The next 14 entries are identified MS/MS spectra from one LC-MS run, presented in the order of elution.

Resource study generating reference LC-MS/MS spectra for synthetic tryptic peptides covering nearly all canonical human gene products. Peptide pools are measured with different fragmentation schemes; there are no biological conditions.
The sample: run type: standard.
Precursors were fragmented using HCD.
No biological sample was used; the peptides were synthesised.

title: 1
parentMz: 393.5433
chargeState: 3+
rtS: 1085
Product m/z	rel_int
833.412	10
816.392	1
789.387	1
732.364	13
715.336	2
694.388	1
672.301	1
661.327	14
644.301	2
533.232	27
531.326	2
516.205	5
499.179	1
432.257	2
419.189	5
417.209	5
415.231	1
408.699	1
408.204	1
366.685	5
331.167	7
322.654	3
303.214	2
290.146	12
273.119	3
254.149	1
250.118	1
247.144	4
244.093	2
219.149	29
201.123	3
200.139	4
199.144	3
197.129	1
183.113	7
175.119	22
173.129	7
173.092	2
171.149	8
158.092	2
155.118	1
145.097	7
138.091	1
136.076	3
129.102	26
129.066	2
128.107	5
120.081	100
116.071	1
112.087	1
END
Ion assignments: 112.09 imm. R-NH3, 120.08 imm. F, 145.10 int. TA-CO, 158.09 y1-NH3+, 171.15 int. VV-CO, 173.09 int. TA, 173.13 int. VT-CO, 175.12 y1+, 183.11 int. VT-H2O, 199.14 int. VV, 200.14 int. AK, 201.12 int. VT, 219.15 a2+, 244.09 int. NE, 247.14 b2+, 273.12 y2-NH3+, 290.15 y2+, 322.65 y5-NH3++, 331.17 y5++, 366.69 y6++, 408.20 y7-H2O++, 408.70 y7-NH3++, 415.23 int. TAKN, 417.21 y7++, 419.19 y3+, 516.21 y4-NH3+, 533.23 y4+, 644.30 y5-NH3+, 661.33 y5+, 715.34 y6-NH3+, 732.36 y6+, 816.39 y7-NH3+, 833.41 y7+
Best match: FVVTAKNEDR (99%)
Matched intensity: 85%

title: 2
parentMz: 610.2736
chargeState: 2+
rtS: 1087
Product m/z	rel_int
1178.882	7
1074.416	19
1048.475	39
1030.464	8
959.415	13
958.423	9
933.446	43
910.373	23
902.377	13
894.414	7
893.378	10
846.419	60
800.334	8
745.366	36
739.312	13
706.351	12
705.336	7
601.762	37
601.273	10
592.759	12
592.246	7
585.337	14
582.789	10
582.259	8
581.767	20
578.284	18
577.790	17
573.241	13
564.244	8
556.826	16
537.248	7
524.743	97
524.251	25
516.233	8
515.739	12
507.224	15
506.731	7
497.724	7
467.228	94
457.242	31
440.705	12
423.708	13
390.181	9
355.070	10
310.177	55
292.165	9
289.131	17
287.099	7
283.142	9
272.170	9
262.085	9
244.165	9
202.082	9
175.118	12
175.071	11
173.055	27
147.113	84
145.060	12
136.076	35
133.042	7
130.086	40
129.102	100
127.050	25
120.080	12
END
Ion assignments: 120.08 imm. F, 129.10 y1-H2O+, 130.09 y1-NH3+, 133.04 imm. C(cam), 136.08 imm. Y, 145.06 a2+, 147.11 y1+, 173.06 b2+, 202.08 int. NS, 262.09 int. TC[+57.0215], 287.10 b3+, 289.13 int. C[+57.0215]K, 292.17 y2-H2O+, 310.18 y2+, 390.18 int. TC[+57.0215]K, 423.71 y6++, 457.24 y3+, 467.23 y7++, 515.74 y8-NH3++, 524.25 y8++, 537.25 int. TC[+57.0215]KF, 573.24 y9-NH3++, 581.77 y9++, 585.34 y4+, 601.27 precursor-H2O++, 601.76 precursor-NH3++, 745.37 y5+, 846.42 y6+, 910.37 b8+, 933.45 y7+, 1030.46 y8-NH3+
Best match: GDNSTC[+57.0215]KFYK (99%)
Matched intensity: 64%

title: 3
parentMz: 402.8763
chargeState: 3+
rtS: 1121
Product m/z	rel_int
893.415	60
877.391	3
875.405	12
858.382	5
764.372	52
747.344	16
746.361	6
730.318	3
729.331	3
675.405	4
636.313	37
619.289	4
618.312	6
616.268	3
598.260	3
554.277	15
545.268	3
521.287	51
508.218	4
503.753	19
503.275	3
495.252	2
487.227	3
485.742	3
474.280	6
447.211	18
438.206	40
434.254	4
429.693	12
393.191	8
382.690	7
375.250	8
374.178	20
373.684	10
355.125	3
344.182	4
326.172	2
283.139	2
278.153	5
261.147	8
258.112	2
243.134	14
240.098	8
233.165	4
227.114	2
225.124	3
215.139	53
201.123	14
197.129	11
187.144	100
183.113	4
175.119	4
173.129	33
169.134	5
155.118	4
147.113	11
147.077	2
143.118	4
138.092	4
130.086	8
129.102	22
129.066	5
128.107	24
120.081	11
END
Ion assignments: 129.10 y1-H2O+, 130.09 y1-NH3+, 147.11 y1+, 173.13 a2+, 183.11 b2-H2O+, 187.14 int. TL-CO, 197.13 int. TL-H2O, 201.12 b2+, 215.14 int. TL, 225.12 int. LE-H2O, 243.13 int. LE, 261.15 y4++, 278.15 y2+, 326.17 int. TLE-H2O, 344.18 int. TLE, 373.68 y6-H2O++, 374.18 y6-NH3++, 382.69 y6++, 434.25 y3+, 438.21 y7-H2O++, 447.21 y7++, 487.23 int. QDSR, 503.28 y4-H2O+, 503.75 y8++, 521.29 y4+, 545.27 y9-H2O++, 554.28 y9++, 619.29 y5-NH3+, 636.31 y5+, 746.36 y6-H2O+, 747.34 y6-NH3+, 764.37 y6+, 875.41 y7-H2O+, 893.42 y7+
Best match: VTLEQDSRMK (99%)
Matched intensity: 81%

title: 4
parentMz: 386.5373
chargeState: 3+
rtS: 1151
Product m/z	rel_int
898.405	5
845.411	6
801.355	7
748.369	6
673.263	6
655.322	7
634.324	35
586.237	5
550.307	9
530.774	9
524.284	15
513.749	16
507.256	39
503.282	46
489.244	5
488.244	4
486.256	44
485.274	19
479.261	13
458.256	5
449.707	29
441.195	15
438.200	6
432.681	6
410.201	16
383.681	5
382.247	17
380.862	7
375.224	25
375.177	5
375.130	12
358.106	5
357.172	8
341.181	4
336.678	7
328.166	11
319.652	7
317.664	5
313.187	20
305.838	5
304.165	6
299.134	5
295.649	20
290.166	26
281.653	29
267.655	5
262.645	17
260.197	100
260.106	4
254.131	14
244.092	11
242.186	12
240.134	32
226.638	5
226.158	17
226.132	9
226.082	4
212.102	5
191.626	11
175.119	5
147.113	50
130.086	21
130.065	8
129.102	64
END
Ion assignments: 129.10 y1-H2O+, 130.09 y1-NH3+, 147.11 y1+, 212.10 int. PN, 226.16 b2+, 242.19 y2-H2O+, 244.09 int. QD, 254.13 b5-NH3++, 260.11 int. MQ, 260.20 y2+, 262.65 b5++, 299.13 int. SPN, 313.19 b3+, 317.66 y5++, 319.65 b6-NH3++, 328.17 b6++, 375.13 int. MQD, 375.22 y3+, 380.86 precursor-NH3+++, 383.68 b7-NH3++, 441.20 b8-NH3++, 449.71 b8++, 485.27 y4-H2O+, 486.26 y4-NH3+, 503.28 y4+, 507.26 b5-NH3+, 524.28 b5+, 530.77 y9++, 634.32 y5+, 655.32 b6+, 748.37 y6+, 845.41 y7+, 898.41 b8+
Best match: PKSPNMQDLK (99%)
Matched intensity: 69%

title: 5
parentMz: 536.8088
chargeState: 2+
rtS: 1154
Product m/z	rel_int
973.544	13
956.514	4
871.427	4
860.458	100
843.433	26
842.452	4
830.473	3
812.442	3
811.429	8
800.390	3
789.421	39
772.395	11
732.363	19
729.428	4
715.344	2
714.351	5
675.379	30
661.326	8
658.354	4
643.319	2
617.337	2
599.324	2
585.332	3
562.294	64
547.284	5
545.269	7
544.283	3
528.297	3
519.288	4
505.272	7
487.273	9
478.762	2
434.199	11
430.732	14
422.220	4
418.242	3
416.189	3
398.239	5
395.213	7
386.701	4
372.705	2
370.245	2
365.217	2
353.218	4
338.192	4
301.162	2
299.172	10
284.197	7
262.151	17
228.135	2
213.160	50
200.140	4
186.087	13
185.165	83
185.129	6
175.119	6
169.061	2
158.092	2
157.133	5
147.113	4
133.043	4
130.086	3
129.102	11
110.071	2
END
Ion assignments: 129.10 y1-H2O+, 130.09 y1-NH3+, 147.11 y1+, 157.13 int. LA-CO, 158.09 int. AN-CO, 185.13 int. LA, 185.17 a2+, 186.09 int. AN, 200.14 int. NL-CO, 213.16 b2+, 228.14 int. NL, 284.20 b3+, 299.17 int. LAN, 301.16 int. GSR, 338.19 y6++, 370.25 a4+, 386.70 y7-NH3++, 395.21 y7++, 398.24 b4+, 416.19 int. GSRD, 418.24 y3+, 422.22 y8-NH3++, 430.73 y8++, 478.76 y9-NH3++, 487.27 y9++, 505.27 y4+, 528.30 precursor-NH3++, 544.28 y5-H2O+, 545.27 y5-NH3+, 562.29 y5+, 658.35 y6-NH3+, 675.38 y6+, 772.40 y7-NH3+, 789.42 y7+, 842.45 y8-H2O+, 843.43 y8-NH3+, 860.46 y8+, 956.51 y9-NH3+, 973.54 y9+
Best match: VLANLGSRDK (99%)
Matched intensity: 82%

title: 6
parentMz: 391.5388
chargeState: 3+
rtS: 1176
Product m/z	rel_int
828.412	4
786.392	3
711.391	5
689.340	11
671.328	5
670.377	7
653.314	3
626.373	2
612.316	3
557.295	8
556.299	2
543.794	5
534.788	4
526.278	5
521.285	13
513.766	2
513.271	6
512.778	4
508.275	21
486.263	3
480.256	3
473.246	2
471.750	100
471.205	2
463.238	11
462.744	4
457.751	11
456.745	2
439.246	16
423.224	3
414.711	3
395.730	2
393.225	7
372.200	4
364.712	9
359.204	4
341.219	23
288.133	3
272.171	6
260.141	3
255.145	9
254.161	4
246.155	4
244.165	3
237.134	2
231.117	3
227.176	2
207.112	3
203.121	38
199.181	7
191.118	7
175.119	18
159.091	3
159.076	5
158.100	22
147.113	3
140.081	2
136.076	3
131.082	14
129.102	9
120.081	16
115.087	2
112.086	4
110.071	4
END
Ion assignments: 112.09 imm. R-NH3, 175.12 y1+, 203.12 a2+, 231.12 b2+, 254.16 y2-H2O+, 255.15 y2-NH3+, 272.17 y2+, 359.20 y3+, 414.71 y7-NH3++, 423.22 y7++, 462.74 y8-H2O++, 463.24 y8-NH3++, 471.75 y8++, 521.29 y9++, 671.33 y6-H2O+, 689.34 y6+, 828.41 y7-NH3+
Best match: MVPRGC[+57.0215]LSPR (99%)
Matched intensity: 46%

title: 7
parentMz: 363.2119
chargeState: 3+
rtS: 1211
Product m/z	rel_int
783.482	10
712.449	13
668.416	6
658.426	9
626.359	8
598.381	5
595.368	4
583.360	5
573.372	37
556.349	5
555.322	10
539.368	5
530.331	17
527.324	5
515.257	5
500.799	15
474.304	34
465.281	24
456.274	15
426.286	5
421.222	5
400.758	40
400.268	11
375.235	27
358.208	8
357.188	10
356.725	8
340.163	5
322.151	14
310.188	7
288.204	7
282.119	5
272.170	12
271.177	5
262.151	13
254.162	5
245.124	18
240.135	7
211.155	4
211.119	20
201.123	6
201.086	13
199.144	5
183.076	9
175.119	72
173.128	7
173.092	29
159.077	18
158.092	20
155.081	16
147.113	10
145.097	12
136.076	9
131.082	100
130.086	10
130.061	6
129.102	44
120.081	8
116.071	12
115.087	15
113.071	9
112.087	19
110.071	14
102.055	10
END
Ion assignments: 102.06 imm. E, 112.09 imm. R-NH3, 131.08 a2+, 158.09 y1-NH3+, 159.08 b2+, 173.09 int. AE-CO, 173.13 int. LS-CO, 175.12 y1+, 183.08 int. AE-H2O, 199.14 int. VV, 201.09 int. AE, 201.12 int. LS, 245.12 y2-NH3+, 262.15 y2+, 356.73 y6-NH3++, 357.19 int. EAR, 358.21 y3-NH3+, 375.24 y3+, 400.76 y7++, 426.29 int. ARVV, 456.27 y8-H2O++, 465.28 y8++, 474.30 y4+, 500.80 y9++, 515.26 b5+, 556.35 y5-NH3+, 573.37 y5+, 712.45 y6-NH3+, 783.48 y7-NH3+
Best match: SAEARVVLSR (99%)
Matched intensity: 63%

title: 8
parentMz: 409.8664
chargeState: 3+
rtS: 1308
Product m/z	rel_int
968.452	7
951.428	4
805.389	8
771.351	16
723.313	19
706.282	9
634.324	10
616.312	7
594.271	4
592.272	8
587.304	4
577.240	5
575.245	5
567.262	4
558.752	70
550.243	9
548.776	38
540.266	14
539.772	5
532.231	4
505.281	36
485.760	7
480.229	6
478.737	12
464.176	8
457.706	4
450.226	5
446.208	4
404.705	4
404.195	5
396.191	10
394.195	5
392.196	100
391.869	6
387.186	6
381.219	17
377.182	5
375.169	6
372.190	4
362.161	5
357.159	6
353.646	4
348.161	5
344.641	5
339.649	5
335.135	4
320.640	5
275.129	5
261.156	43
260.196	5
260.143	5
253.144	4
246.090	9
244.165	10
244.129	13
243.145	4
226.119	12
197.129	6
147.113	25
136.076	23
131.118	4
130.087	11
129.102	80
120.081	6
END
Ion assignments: 129.10 y1-H2O+, 130.09 y1-NH3+, 136.08 imm. Y, 147.11 y1+, 243.15 y2-H2O+, 244.13 y2-NH3+, 246.09 int. MN, 253.14 y4++, 260.14 b2+, 261.16 y2+, 335.14 int. YGN, 353.65 b6-NH3++, 362.16 b6++, 375.17 y3-NH3+, 392.20 y3+, 394.20 y7-H2O++, 404.20 precursor-NH3+++, 464.18 int. YGNE, 480.23 b4+, 505.28 y4+, 539.77 y9-H2O++, 540.27 y9-NH3++, 548.78 y9++, 577.24 b5-NH3+, 594.27 b5+, 616.31 y5-H2O+, 634.32 y5+, 706.28 b6-NH3+, 723.31 b6+, 805.39 y7+, 951.43 y8-NH3+, 968.45 y8+
Best match: MKYGNEIMNK (99%)
Matched intensity: 65%

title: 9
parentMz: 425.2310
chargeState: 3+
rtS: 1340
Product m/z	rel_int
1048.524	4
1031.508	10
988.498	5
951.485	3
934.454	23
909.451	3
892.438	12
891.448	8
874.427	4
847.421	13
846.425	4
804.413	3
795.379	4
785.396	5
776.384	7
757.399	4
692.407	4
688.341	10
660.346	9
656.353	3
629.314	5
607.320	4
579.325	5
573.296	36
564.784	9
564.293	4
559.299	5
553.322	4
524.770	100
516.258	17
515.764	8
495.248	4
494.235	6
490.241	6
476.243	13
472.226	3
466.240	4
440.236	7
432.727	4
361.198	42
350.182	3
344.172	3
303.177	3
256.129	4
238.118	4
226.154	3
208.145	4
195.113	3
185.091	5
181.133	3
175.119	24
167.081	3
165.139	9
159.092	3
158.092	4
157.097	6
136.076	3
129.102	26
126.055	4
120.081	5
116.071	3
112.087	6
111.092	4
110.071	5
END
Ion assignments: 112.09 imm. R-NH3, 120.08 imm. F, 157.10 int. PS-CO, 158.09 y1-NH3+, 159.09 imm. W, 167.08 int. PS-H2O, 175.12 y1+, 185.09 int. PS, 195.11 int. PP, 208.15 b2-H2O+, 226.15 b2+, 238.12 int. PSA-H2O, 256.13 int. PSA, 344.17 y2-NH3+, 350.18 y8+++, 361.20 y2+, 432.73 y6++, 472.23 y3-H2O+, 476.24 y7++, 490.24 y3+, 515.76 y8-H2O++, 516.26 y8-NH3++, 524.77 y8++, 559.30 int. PSAFR, 564.29 y9-H2O++, 564.78 y9-NH3++, 573.30 y9++, 629.31 y4-NH3+, 656.35 int. PPSAFR, 688.34 int. PSAFRE, 776.38 y5-NH3+, 847.42 y6-NH3+, 934.45 y7-NH3+, 951.49 y7+, 1031.51 y8-NH3+, 1048.52 y8+
Best match: KPPSAFREWR (99%)
Matched intensity: 72%
Probably co-isolated: RSSYLLIHQR/3 at m/z 424.91, with 303.18 y2+, 440.24 y3+, 494.24 b4+, 553.32 y4+, 607.32 b5+

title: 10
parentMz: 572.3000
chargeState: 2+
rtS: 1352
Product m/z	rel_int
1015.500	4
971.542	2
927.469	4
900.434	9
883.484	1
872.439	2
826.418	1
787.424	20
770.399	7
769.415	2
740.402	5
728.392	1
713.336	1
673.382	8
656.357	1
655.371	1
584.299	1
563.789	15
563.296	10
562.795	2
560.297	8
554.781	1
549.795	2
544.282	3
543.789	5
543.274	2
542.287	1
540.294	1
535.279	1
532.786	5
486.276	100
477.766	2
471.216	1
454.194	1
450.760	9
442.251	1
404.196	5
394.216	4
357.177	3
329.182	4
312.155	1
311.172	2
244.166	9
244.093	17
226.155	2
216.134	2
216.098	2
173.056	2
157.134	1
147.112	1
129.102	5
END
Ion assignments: 129.10 y1-H2O+, 147.11 y1+, 173.06 b2+, 216.10 a3+, 226.16 y2-H2O+, 244.09 b3+, 244.17 y2+, 329.18 a4+, 357.18 b4+, 394.22 y6++, 404.20 y3+, 450.76 y7++, 454.19 b5-NH3+, 471.22 b5+, 477.77 y8-NH3++, 486.28 y8++, 535.28 y9-NH3++, 542.29 y4-H2O+, 543.27 y4-NH3+, 543.79 y9++, 560.30 y4+, 563.30 precursor-H2O++, 563.79 precursor-NH3++, 584.30 b6+, 656.36 y5-NH3+, 673.38 y5+, 740.40 b7+, 770.40 y6-NH3+, 787.42 y6+, 872.44 a8+, 883.48 y7-NH3+, 900.43 b8+, 971.54 y8+
Best match: GDALNLRC[+57.0215]PK (99%)
Matched intensity: 88%

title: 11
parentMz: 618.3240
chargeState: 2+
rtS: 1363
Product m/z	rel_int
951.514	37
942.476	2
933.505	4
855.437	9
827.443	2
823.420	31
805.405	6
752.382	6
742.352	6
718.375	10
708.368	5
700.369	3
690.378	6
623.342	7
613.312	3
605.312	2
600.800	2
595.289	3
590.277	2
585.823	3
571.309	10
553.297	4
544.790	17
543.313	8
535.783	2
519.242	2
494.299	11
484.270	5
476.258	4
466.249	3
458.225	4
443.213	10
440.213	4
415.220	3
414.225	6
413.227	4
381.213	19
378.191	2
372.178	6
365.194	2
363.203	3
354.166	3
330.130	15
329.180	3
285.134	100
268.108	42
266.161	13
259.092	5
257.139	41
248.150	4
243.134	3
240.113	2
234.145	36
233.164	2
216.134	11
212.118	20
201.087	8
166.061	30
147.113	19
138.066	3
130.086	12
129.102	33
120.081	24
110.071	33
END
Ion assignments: 110.07 imm. H, 120.08 imm. F, 129.10 y1-H2O+, 130.09 y1-NH3+, 147.11 y1+, 201.09 int. AE, 216.13 y2-H2O+, 234.15 y2+, 243.13 int. EL, 257.14 a2+, 259.09 int. EE, 266.16 int. HK, 285.13 b2+, 329.18 int. KAE, 330.13 int. AEE, 354.17 int. EEL-H2O, 363.20 y3-H2O+, 372.18 int. EEL, 381.21 y3+, 413.23 b3+, 443.21 int. AEEL, 458.23 int. KAEE, 476.26 y8++, 484.27 b4+, 494.30 y4+, 519.24 int. EELF, 535.78 y9-H2O++, 544.79 y9++, 613.31 b5+, 623.34 y5+, 742.35 b6+, 752.38 y6+, 805.41 y7-H2O+, 823.42 y7+, 827.44 a7+, 855.44 b7+, 933.51 y8-H2O+, 951.51 y8+
Best match: FHKAEELFSK (99%)
Matched intensity: 75%

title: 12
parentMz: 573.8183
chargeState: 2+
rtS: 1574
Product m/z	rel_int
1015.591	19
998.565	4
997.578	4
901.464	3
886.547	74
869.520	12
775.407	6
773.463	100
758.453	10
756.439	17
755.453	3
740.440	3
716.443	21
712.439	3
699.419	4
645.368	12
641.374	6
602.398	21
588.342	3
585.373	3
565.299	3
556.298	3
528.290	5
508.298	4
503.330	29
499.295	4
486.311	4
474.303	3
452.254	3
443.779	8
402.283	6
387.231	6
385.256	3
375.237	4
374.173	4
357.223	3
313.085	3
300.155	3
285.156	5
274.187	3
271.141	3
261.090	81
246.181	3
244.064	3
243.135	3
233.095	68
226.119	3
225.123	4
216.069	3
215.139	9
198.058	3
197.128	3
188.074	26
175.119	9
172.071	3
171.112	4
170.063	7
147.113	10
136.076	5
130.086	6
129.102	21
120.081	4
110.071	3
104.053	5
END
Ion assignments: 104.05 imm. M, 129.10 y1-H2O+, 130.09 y1-NH3+, 147.11 y1+, 171.11 int. LG, 172.07 int. GN, 215.14 int. EL-CO, 225.12 int. EL-H2O, 233.10 a2+, 243.14 int. EL, 246.18 y2+, 261.09 b2+, 271.14 int. GNV, 285.16 int. LGN, 300.16 int. ELG, 357.22 int. VTR, 374.17 b3+, 385.26 y3-NH3+, 387.23 y7++, 402.28 y3+, 443.78 y8++, 499.30 y9-H2O++, 503.33 y4+, 508.30 y9++, 585.37 y5-NH3+, 602.40 y5+, 699.42 y6-NH3+, 716.44 y6+, 755.45 y7-H2O+, 756.44 y7-NH3+, 773.46 y7+, 869.52 y8-NH3+, 886.55 y8+, 901.46 b8+, 997.58 y9-H2O+, 998.57 y9-NH3+, 1015.59 y9+
Best match: MELGNVTRVK (99%)
Matched intensity: 81%

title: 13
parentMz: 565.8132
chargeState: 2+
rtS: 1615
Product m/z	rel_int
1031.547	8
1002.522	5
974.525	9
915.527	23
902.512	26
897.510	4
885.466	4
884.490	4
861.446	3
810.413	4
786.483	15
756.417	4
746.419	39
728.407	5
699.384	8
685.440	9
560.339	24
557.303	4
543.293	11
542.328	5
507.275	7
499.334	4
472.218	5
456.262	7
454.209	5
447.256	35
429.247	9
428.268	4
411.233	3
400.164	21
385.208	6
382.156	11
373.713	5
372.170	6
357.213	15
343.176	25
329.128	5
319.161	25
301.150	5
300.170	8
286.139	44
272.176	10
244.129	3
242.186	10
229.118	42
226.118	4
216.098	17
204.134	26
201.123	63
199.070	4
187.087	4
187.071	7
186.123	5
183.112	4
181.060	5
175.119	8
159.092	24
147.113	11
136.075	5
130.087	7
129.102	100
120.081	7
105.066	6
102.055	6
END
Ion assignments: 102.06 imm. E, 129.10 y1-H2O+, 130.09 y1-NH3+, 147.11 y1+, 159.09 imm. W, 186.12 y2-H2O+, 187.07 int. EG, 201.12 a2+, 204.13 y2+, 229.12 b2+, 242.19 int. LK, 244.13 int. KD, 272.18 int. WL-CO, 286.14 b3+, 300.17 int. WL, 301.15 y3-H2O+, 319.16 y3+, 343.18 int. GVW, 357.21 a4+, 373.71 y6++, 385.21 b4+, 428.27 int. WLK, 429.25 y4-H2O+, 447.26 y4+, 456.26 int. GVWL, 472.22 int. EGVW, 507.28 y9-H2O++, 542.33 y5-H2O+, 543.29 int. WLKD, 557.30 precursor-NH3++, 560.34 y5+, 728.41 y6-H2O+, 746.42 y6+, 884.49 y8-H2O+, 902.51 y8+, 1031.55 y9+
Best match: VEGVWLKDGK (99%)
Matched intensity: 76%

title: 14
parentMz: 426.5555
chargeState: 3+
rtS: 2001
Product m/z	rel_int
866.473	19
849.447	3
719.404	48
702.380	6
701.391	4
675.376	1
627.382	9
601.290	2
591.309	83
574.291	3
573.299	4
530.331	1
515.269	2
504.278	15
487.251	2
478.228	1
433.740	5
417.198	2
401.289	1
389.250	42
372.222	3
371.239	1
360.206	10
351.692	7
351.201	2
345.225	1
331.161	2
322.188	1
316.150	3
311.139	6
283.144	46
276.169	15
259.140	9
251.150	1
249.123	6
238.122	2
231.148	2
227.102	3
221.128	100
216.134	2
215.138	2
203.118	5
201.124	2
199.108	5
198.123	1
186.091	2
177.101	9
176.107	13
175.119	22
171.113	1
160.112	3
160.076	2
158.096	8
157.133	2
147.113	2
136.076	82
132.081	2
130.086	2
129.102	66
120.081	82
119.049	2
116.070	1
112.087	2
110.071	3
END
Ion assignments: 112.09 imm. R-NH3, 120.08 imm. F, 136.08 imm. Y, 175.12 y1+, 198.12 int. KS-H2O, 215.14 int. LT, 216.13 int. KS, 221.13 a2+, 249.12 b2+, 259.14 y2-NH3+, 276.17 y2+, 283.14 int. FY-CO, 311.14 int. FY, 316.15 int. SDL, 331.16 int. KSD, 351.20 y6-H2O++, 351.69 y6-NH3++, 360.21 y6++, 371.24 y3-H2O+, 372.22 y3-NH3+, 389.25 y3+, 417.20 int. SDLT, 433.74 y7++, 478.23 int. FKSD, 487.25 y4-NH3+, 504.28 y4+, 515.27 y8++, 573.30 y5-H2O+, 591.31 y5+, 701.39 y6-H2O+, 702.38 y6-NH3+, 719.40 y6+, 849.45 y7-NH3+, 866.47 y7+
Best match: TFYFKSDLTR (99%)
Matched intensity: 80%